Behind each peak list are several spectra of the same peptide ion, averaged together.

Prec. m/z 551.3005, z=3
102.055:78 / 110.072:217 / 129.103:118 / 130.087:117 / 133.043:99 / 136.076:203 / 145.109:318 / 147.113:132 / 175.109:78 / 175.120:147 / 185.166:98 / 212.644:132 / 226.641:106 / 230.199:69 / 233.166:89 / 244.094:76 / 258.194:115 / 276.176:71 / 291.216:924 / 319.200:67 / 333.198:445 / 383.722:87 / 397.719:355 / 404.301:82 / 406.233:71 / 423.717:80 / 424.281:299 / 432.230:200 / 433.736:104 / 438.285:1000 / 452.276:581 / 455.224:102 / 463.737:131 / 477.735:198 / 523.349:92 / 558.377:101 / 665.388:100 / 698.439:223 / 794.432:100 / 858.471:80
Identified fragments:
- 102.055: E immonium
- 110.072: H immonium
- 133.043: C(cam) immonium
- 145.109: whole tag
- 226.641: b3++
- 230.199: a1
- 244.094: internal NE
- 258.194: b1
- 276.176: b4++
- 291.216: y1
- 333.198: b5++
- 397.719: b6++
- 424.281: a3
- 438.285: y2
- 452.276: b3
- 477.735: b7++
- 665.388: b5
- 698.439: y4
- 794.432: b6
- 858.471: y5
Plausible peptides:
1. [iTRAQ4plex]-LGHVNEC[Carbamidomethyl]FLFK[iTRAQ4plex] (firm, 99%)
PTMs: an iTRAQ 4-plex tag on the N-terminus, carbamidomethylation on C7 and an iTRAQ 4-plex tag on K11; Elemental formula: C71[13C]6H118N18[15N]2O18S; Calculated monoisotopic mass: 1650.8796 Da; Matched intensity: 71%; Bond coverage: 8 of 10; Residues the ladder does not order: G2-H3, F8-L9

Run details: Material from Plasmodium falciparum was analysed. Fragmentation was carried out by HCD.